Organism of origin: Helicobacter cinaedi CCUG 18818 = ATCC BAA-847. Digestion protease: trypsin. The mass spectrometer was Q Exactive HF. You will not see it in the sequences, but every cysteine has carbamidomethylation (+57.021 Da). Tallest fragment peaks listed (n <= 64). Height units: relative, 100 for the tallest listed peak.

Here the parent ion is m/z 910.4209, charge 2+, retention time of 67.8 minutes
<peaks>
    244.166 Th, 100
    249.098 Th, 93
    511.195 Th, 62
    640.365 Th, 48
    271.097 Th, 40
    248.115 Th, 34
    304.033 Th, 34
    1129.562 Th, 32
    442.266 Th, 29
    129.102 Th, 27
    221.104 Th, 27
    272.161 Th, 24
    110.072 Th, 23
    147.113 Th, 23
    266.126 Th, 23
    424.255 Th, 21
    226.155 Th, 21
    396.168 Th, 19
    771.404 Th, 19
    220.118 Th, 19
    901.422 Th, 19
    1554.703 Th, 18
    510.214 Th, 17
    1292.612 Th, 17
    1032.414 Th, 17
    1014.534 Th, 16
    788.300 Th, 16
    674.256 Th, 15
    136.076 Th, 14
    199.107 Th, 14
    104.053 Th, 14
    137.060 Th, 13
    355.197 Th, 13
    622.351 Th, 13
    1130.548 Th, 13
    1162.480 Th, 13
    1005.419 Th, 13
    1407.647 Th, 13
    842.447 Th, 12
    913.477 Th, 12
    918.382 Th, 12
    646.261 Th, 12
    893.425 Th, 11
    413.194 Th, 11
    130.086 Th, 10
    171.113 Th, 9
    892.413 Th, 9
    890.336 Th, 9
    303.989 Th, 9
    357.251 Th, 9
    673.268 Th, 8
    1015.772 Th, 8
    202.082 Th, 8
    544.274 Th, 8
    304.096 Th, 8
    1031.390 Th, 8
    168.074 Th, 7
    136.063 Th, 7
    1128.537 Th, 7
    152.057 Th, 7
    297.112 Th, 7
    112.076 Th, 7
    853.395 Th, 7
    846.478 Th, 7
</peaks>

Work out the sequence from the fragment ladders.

Precursor m/z 910.4209 at 2+ works out to 1818.827 Da neutral mass.

The y series goes from the C-terminus, and its starting value is water plus a proton (19.018):
y1 147.113: +128.095 = K
y2 244.166: +97.053 = P
y4 442.266: +198.100 = a gap, perhaps P + T
y6 640.365: +198.099 = a gap, perhaps P + T
y7 771.404: +131.039 = M
y8 842.447: +71.043 = A
y9 913.477: +71.030 = A
y10 1014.534: +101.057 = T
y11 1129.562: +115.028 = possibly D
y12 1292.612: +163.050 = Y
y13 1407.647: +115.035 = D
y14 1554.703: +147.056 = F
MH+ minus the last y ion: 265.13 = a gap, perhaps H + Q

Stepping through the b ions from the N-terminus, beginning from a proton (1.007):
b2 266.126: +265.119 = a gap, perhaps H + Q
b3 413.194: +147.068 = F

That gives [265.119]FDY[115.028]TAAM[198.099][198.100]PK; these steps do not settle the rest.

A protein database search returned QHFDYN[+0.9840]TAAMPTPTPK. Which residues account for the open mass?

265.119 Da is QH, whose residues add up to 265.117.
115.028 Da is N[+0.9840], whose residues add up to 115.027.
198.099 Da is PT, whose residues add up to 198.100.
198.100 Da is PT, whose residues add up to 198.100.
Calculated mass 1818.825 Da; observed 1818.827 Da.

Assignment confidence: 99%
Fragment annotation:
147.113 → y1
244.166 → y2
442.266 → y4
640.365 → y6
771.404 → y7
842.447 → y8
913.477 → y9
1014.534 → y10
1129.562 → y11
1292.612 → y12
1407.647 → y13
1554.703 → y14
266.126 → b2
413.194 → b3
129.102 → y1-H2O
130.086 → y1-NH3
226.155 → y2-H2O
424.255 → y4-H2O
622.351 → y6-H2O
248.115 → b2-H2O
249.098 → b2-NH3
396.168 → b3-NH3
510.214 → b4-H2O
511.195 → b4-NH3
673.268 → b5-H2O
674.256 → b5-NH3
788.300 → b6-H2O
890.336 → b7-NH3
1032.414 → b9-NH3
1162.480 → b10-H2O
901.422 → p-H2O^2
171.113 → int(PT-CO)
199.107 → int(PT)
104.053 → immonium M
110.072 → immonium H
136.076 → immonium Y